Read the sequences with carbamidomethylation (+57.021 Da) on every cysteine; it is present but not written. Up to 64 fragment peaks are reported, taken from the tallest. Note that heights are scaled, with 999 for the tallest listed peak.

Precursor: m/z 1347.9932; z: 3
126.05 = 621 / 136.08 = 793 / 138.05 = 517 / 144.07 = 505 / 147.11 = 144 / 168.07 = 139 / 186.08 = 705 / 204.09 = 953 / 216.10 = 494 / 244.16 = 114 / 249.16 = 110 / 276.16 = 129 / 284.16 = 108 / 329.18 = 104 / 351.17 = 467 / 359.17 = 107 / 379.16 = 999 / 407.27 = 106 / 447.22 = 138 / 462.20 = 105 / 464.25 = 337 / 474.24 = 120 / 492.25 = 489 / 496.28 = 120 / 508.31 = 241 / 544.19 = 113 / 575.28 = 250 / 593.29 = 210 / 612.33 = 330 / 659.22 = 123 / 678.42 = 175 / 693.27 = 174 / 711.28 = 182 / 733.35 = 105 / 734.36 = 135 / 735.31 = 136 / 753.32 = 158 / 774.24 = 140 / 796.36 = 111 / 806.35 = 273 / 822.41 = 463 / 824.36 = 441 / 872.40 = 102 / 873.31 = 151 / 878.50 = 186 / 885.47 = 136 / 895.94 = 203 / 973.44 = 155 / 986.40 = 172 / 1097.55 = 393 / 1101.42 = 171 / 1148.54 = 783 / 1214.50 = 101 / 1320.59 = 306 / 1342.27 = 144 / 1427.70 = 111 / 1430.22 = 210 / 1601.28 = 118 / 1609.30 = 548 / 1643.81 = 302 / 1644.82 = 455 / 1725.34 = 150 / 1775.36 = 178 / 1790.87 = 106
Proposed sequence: SGAYITCAPFNPAATESIATNIFPLLGDPTSENKTDEK with an M+1 precursor
How sure: 90%
Mods: only the fixed ones
Calculated mass: 4039.9361 Da
Source protein: Reticulon-4 (RTN4, Q9NQC3)
Location: 458-495
Taxon: Homo sapiens
Annotated peaks:
126.05 = 621 <?> / 136.08 = 793 <imm Y> / 138.05 = 517 <?> / 144.07 = 505 <?> / 147.11 = 144 <y1+> / 168.07 = 139 <?> / 186.08 = 705 <?> / 204.09 = 953 <?> / 216.10 = 494 <b3+> / 244.16 = 114 <?> / 249.16 = 110 <?> / 276.16 = 129 <y2+> / 284.16 = 108 <?> / 329.18 = 104 <internal TNI> / 351.17 = 467 <a4+> / 359.17 = 107 <y6-NH3++> / 379.16 = 999 <b4+> / 407.27 = 106 <?> / 447.22 = 138 <?> / 462.20 = 105 <?> / 464.25 = 337 <a5+> / 474.24 = 120 <b5-H2O+> / 492.25 = 489 <b5+> / 496.28 = 120 <internal PLLGD> / 508.31 = 241 <?> / 544.19 = 113 <?> / 575.28 = 250 <b6-H2O+> / 593.29 = 210 <b6+> / 612.33 = 330 <?> / 659.22 = 123 <?> / 678.42 = 175 <?> / 693.27 = 174 <?> / 711.28 = 182 <?> / 733.35 = 105 <?> / 734.36 = 135 <y6+> / 735.31 = 136 <b7-H2O+> / 753.32 = 158 <b7+> / 774.24 = 140 <?> / 796.36 = 111 <a8+> / 806.35 = 273 <b8-H2O+> / 822.41 = 463 <y15++> / 824.36 = 441 <b8+> / 872.40 = 102 <?> / 873.31 = 151 <?> / 878.50 = 186 <?> / 885.47 = 136 <?> / 895.94 = 203 <y16++> / 973.44 = 155 <?> / 986.40 = 172 <?> / 1097.55 = 393 <?> / 1101.42 = 171 <?> / 1148.54 = 783 <y10+> / 1214.50 = 101 <?> / 1320.59 = 306 <y12+> / 1342.27 = 144 <?> / 1427.70 = 111 <?> / 1430.22 = 210 <y27++> / 1601.28 = 118 <?> / 1609.30 = 548 <y30++> / 1643.81 = 302 <y15+> / 1644.82 = 455 <y31++> / 1725.34 = 150 <?> / 1775.36 = 178 <b34++> / 1790.87 = 106 <y16+>

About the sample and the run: Sample from Homo sapiens. The sample: method: strong cation exchange fractionation; extract: strong cation exchange peptide fraction; fraction: SCX fraction 4. The proteins had been digested by trypsin. Fragment ions were generated by HCD.